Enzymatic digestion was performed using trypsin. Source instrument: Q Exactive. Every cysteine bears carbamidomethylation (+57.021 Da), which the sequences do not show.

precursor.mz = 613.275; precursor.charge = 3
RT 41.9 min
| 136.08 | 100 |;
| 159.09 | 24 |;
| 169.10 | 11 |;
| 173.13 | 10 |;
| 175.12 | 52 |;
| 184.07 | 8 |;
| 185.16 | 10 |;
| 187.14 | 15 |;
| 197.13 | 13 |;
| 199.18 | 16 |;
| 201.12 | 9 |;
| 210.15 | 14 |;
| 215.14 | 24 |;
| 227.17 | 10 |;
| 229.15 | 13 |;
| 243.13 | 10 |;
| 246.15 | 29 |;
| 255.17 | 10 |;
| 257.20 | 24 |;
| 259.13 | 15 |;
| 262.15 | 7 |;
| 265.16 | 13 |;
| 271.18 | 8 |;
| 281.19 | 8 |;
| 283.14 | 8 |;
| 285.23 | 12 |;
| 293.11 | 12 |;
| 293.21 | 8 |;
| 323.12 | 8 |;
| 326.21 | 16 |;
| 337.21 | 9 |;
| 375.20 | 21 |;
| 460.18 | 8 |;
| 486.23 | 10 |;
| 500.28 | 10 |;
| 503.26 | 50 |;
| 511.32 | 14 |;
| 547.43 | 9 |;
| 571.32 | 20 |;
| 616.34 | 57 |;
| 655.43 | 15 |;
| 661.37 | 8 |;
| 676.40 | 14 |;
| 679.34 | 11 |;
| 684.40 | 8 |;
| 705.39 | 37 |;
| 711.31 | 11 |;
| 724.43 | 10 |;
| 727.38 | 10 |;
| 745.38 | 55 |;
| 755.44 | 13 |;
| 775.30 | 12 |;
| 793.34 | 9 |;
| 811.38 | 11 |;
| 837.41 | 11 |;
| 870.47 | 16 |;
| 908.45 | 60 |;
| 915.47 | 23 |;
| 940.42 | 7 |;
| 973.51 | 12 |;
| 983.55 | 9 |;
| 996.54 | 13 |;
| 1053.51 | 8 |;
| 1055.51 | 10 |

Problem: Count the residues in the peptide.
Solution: The peptide has 15 residues.

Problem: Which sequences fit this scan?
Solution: SGNYMETFYEIQEAR
Confidence: firm, 99%
Close rivals: none found

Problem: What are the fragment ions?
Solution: 136.08 = immonium Y | 175.12 = y1 | 215.14 = EI-CO internal | 243.13 = EI internal | 246.15 = y2 | 293.11 = YE internal | 375.20 = y3 | 486.23 = y4-NH3 | 503.26 = y4 | 616.34 = y5 | 727.38 = y6-H2O | 745.38 = y6 | 908.45 = y7 | 1055.51 = y8

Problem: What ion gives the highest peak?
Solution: m/z 136.08 is immonium Y: the immonium ion of tyrosine.

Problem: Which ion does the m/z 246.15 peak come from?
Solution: Ion: y2. m/z: 246.15. Corresponds to the last 2 residues (AR), charge 1+.

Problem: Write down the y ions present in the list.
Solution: y1, y2, y3, y4, y5, y6, y7 and y8.

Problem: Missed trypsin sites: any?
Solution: Zero missed sites.